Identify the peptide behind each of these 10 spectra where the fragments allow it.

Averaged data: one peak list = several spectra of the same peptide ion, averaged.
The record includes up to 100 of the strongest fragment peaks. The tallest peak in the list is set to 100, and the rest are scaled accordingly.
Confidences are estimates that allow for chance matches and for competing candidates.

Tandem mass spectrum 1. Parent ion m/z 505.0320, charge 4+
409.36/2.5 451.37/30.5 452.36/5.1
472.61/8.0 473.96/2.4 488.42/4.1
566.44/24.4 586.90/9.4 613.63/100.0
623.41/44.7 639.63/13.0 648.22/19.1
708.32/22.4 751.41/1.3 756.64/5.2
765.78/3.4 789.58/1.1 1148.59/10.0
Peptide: (+304.21)-AILNESSEFVGDK(+304.21), probability 0.99
Molecular formula: C75[13C]14H145N21[15N]2O29
Bonds covered: 7 of 12
Fragment ions: y3 at 623.41 | y1 at 451.37 | y2 at 566.44 | y10 2+ at 708.32 | b9 2+ at 648.22 | b9-H2O 2+ at 639.63 | b8 at 1148.59 | y8 2+ at 586.90 | y1 M+1 at 452.36

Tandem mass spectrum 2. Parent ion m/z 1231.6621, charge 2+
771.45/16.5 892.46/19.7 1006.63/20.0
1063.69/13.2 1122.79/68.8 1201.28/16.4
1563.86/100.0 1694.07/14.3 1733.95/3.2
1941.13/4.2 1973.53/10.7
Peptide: (+304.21)-GELQC(+57.02)IGATTIDEYRK(+304.21), probability 0.30; or (+304.21)-GELQC(+57.02)IGATTLDEYRK(+304.21), probability 0.30
Fragment ions under the best match: b12 at 1563.86 | b15 2+ at 1006.63 | b5 at 892.46

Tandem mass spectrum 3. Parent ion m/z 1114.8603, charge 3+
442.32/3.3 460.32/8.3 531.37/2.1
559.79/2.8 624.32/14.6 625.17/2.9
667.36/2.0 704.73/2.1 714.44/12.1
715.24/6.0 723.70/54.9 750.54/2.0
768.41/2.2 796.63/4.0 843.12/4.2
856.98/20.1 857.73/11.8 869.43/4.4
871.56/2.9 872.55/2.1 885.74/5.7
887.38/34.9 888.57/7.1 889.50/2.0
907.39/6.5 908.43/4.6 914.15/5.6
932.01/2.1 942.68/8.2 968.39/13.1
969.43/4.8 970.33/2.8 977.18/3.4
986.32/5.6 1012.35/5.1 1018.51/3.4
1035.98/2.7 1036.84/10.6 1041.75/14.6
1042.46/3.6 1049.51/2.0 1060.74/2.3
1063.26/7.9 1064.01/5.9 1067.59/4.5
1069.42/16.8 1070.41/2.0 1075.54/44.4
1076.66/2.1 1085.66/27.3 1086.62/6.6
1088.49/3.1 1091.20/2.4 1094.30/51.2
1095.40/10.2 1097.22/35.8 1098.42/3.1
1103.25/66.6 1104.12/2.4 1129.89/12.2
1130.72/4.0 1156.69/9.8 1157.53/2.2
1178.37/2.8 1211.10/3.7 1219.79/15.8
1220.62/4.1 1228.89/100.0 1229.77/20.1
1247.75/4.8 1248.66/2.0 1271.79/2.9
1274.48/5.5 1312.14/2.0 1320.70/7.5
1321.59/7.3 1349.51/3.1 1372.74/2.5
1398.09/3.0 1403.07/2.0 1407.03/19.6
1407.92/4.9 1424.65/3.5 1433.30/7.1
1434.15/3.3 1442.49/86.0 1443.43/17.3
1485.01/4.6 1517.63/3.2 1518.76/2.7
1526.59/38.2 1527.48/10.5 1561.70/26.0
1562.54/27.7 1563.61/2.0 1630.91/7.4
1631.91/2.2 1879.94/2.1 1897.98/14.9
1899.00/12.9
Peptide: (+304.21)-AYGAEGHQEPTPGLGGGSTDAPTPSGDAPAATT, probability 0.99
Molecular formula: C134[13C]7H216N39[15N]O54
Bonds covered: 19 of 32
Fragment ions: b23 2+ at 1228.89 | b28 2+ at 1442.49 | b11 2+ at 723.70 | b20 2+ at 1094.30 | b30 2+ at 1526.59 | y10 at 887.38 | y12 at 1085.66 | b31 2+ at 1561.70 | b14 2+ at 856.98 | b27 2+ at 1407.03 | b23-H2O 2+ or a9 at 1219.79 | y22 at 1897.98 | b9 2+ at 624.32 | y22 M+1 at 1899.00 | b21 2+ at 1129.89 | b11-H2O 2+ at 714.44 | b19 2+ at 1036.84 | y13 at 1156.69 | y5 at 460.32 | b17 2+ at 942.68 | b25 2+ at 1320.70 | y19 at 1630.91 | y10 M+1 at 888.57 | y12 M+1 at 1086.62 | b16 2+ at 914.15 | b18 2+ at 986.32 | b9 at 1247.75 | y12-H2O at 1067.59 | y10-H2O at 869.43 | b5 at 796.63 | y5-H2O at 442.32 | b26 2+ at 1349.51 | y14 at 1271.79 | b22 2+ at 1178.37 | y15 at 1372.74 | y19 M+1 at 1631.91 | y13 M+1 at 1157.53 | y6 at 531.37 | b4 at 667.36 | b9 M+1 at 1248.66

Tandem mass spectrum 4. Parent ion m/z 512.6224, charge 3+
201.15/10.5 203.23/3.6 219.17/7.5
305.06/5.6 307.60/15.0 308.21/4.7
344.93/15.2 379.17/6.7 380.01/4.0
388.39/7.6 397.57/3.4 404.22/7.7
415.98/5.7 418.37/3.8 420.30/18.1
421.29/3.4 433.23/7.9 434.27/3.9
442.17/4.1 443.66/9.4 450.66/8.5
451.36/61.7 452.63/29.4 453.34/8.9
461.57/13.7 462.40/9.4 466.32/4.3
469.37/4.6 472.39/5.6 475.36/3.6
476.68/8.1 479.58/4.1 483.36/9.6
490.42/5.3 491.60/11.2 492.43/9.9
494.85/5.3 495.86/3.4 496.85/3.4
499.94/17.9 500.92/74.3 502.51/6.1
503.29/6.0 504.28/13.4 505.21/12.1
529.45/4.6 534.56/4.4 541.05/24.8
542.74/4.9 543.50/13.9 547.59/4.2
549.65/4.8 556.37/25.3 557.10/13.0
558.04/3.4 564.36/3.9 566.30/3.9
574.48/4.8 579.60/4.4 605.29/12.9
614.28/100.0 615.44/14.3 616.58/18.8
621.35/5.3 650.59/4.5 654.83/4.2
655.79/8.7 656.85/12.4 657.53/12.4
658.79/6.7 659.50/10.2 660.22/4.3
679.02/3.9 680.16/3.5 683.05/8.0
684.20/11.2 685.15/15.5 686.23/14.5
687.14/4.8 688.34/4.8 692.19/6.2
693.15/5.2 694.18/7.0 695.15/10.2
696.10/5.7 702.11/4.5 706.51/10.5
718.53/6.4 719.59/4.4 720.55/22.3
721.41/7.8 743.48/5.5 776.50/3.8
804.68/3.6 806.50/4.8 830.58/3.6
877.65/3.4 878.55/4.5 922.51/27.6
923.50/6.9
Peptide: (+304.21)-QATTSEYK(+304.21), probability 0.99
Molecular formula: C53[13C]14H110N16[15N]2O22
Bonds covered: 6 of 7
Fragment ions: y2 at 614.28 | y1 at 451.36 | b6 at 922.51 | y2 M+1 at 615.44 | b7 2+ or y7-H2O 2+ at 543.50 | b6 2+ at 461.57 | b2 at 504.28 | b3 at 605.29 | b4 at 706.51 | b6 M+1 at 923.50 | y3 at 743.48 | y4 at 830.58

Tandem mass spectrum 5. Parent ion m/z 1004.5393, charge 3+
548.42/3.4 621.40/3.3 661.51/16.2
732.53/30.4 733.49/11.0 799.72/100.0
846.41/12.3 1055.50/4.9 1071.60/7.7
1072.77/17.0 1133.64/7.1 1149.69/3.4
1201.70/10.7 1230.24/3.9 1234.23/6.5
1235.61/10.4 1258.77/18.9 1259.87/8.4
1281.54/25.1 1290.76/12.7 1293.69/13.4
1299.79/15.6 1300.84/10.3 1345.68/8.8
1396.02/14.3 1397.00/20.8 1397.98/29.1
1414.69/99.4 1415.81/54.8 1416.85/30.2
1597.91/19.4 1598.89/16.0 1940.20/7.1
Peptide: (+304.21)-QLN(+0.98)APLEEVDPEIADIIEHEK(+304.21), probability 0.70; or (+304.21)-Q(+0.98)LNAPLEEVDPEIADIIEHEK(+304.21), probability 0.20
Fragment ions under the best match: y11 2+ at 799.72 | b10 at 1414.69 | b10 M+1 at 1415.81 | b4 at 732.53 | b20 2+ or y20-H2O 2+ at 1281.54 | y11 at 1597.91 | y8 at 1258.77 | y6 at 1072.77 | b3 at 661.51 | y11 M+1 at 1598.89 | b9 at 1299.79 | y4 at 846.41 | b4 M+1 at 733.49 | b9 M+1 at 1300.84 | y8 M+1 at 1259.87 | b7 at 1071.60 | b15 at 1940.20 | y6-NH3 at 1055.50

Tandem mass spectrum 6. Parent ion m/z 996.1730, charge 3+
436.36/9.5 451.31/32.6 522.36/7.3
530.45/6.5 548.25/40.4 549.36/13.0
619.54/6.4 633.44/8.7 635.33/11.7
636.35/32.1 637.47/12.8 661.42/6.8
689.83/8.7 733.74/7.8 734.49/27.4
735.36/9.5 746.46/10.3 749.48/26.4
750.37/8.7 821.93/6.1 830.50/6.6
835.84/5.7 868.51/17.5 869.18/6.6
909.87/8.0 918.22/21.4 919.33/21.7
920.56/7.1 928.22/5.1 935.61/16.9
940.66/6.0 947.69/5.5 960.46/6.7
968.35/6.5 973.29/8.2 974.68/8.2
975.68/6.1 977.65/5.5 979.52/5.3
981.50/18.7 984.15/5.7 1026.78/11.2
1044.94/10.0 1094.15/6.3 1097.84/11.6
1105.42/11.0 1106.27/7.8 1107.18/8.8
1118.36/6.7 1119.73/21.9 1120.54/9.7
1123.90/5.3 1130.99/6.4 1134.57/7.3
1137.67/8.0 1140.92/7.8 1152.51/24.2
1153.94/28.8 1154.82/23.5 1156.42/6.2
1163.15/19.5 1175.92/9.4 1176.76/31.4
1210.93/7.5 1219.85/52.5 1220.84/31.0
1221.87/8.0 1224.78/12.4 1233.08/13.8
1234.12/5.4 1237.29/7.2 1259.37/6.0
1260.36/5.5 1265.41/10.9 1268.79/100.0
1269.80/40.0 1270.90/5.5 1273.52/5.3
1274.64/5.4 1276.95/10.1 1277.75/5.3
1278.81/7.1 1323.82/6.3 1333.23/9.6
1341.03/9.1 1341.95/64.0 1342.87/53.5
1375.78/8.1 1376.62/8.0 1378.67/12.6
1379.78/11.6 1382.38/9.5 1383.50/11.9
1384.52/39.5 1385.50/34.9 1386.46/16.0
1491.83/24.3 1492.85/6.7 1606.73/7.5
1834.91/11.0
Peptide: (+304.21)-MGAAVGQDC(+57.02)ALLDEVC(+57.02)GWINAK(+304.21), probability 0.99
Molecular formula: C114[13C]14H208N34[15N]2O39S3
Bonds covered: 15 of 21
Fragment ions: b21 2+ at 1268.79 | y1 at 451.31 | y3 at 636.35 | y18 2+ at 1176.76 | b5 at 734.49 | y4 at 749.48 | b12 at 1491.83 | y7 at 1152.51 | b18 2+ at 1119.73 | b7 at 919.33 | b15 2+ at 918.22 | b14 2+ at 868.51 | y5 at 935.61 | b20 2+ at 1233.08 | y3 M+1 at 637.47 | b11 at 1378.67 | b4 at 635.33 | b11 M+1 at 1379.78 | b17 2+ at 1026.78 | b15 at 1834.91 | b10 at 1265.41 | b12 2+ at 746.46 | b5 M+1 at 735.36 | b1 at 436.36 | b19 2+ at 1175.92 | y4 M+1 at 750.37 | b11 2+ at 689.83 | b10 2+ at 633.44 | b13 at 1606.73 | y7-H2O at 1134.57 | y2 at 522.36 | b12 M+1 at 1492.85

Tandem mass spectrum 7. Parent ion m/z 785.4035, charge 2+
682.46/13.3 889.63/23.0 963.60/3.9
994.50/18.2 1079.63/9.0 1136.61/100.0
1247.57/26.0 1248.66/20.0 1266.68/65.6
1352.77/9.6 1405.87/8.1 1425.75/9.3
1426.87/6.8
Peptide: (+304.21)-EGVENAGMVGFR, probability 0.90
Molecular formula: C60[13C]7H108N19[15N]O21S
Bonds covered: 2 of 11
Fragment ions: y11 at 1136.61 | y10 at 1079.63 | y9-NH3 at 963.60

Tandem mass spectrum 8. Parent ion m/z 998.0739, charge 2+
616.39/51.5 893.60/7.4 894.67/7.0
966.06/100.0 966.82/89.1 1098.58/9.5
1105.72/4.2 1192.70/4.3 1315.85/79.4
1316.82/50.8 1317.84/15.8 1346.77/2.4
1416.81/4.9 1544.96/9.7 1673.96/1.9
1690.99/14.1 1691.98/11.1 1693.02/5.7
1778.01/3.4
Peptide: (+304.21)-M(+15.99)IDPIVNELAQK(+304.21), probability 0.90
Molecular formula: C74[13C]14H151N21[15N]2O26S
Bonds covered: 4 of 11
Fragment ions: y9 at 1315.85 | y9 M+1 at 1316.82 | b11 at 1544.96 | b10 at 1416.81 | y7 at 1105.72

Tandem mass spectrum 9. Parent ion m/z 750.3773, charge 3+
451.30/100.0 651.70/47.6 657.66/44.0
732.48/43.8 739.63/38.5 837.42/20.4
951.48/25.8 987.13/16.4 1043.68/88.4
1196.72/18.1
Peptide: (+304.21)-IITHPNFNGNTLDNDIM(+15.99), probability 0.60
Fragment ions: y8 at 951.48 | y7 at 837.42

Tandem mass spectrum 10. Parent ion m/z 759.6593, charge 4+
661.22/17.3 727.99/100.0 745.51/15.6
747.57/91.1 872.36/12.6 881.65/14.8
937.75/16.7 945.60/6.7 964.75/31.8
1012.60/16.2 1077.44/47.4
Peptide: (+304.21)-FC(+57.02)VLRPELITSFC(+57.02)QAESLEK(+304.21), probability 0.60
Fragment ions: b6 at 1077.44 | b13 2+ at 964.75

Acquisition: Derived from Arabidopsis thaliana. Tandem mass spectra were obtained by CID. MS2 resolution: low (0.5 m/z tolerance).